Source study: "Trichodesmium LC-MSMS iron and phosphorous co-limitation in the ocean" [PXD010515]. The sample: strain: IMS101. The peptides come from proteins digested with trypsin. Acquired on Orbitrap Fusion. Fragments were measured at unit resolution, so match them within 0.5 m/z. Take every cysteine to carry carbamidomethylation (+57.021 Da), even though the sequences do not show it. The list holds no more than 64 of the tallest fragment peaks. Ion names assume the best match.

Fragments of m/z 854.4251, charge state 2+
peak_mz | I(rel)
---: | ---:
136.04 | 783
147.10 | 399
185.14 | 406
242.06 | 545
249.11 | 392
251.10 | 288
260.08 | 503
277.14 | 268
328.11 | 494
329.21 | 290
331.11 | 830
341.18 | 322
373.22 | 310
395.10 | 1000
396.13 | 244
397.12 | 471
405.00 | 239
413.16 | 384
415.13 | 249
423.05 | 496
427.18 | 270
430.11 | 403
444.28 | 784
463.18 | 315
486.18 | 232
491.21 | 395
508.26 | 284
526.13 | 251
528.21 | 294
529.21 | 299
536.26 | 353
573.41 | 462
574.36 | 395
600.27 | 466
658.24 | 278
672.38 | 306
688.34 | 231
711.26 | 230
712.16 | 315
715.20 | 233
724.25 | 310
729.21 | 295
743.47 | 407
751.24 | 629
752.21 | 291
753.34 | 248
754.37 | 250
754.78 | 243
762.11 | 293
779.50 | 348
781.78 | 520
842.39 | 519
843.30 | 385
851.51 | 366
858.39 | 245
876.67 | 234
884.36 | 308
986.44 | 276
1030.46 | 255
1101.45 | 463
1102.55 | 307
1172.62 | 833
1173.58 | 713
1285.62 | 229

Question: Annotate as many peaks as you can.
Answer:
y1	147.10
y3	331.11
y4	444.28
y5	573.41
y6	672.38
y7	743.47
y8	858.39
y9	986.44
y10	1101.45
y11	1172.62
y12	1285.62
b3	260.08
b4	423.05
b5	536.26
b3-H2O	242.06
b4-H2O	405.00
a4	395.10
a5	508.26
imm Y	136.04
y10 isotope	1102.55
y11 isotope	1173.58

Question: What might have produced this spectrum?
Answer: GSDYLADQDAVEILAK
How sure: 99%

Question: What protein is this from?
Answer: Succinate dehydrogenase flavoprotein subunit (Tery_2474, Q111Z1), residues 74 to 89.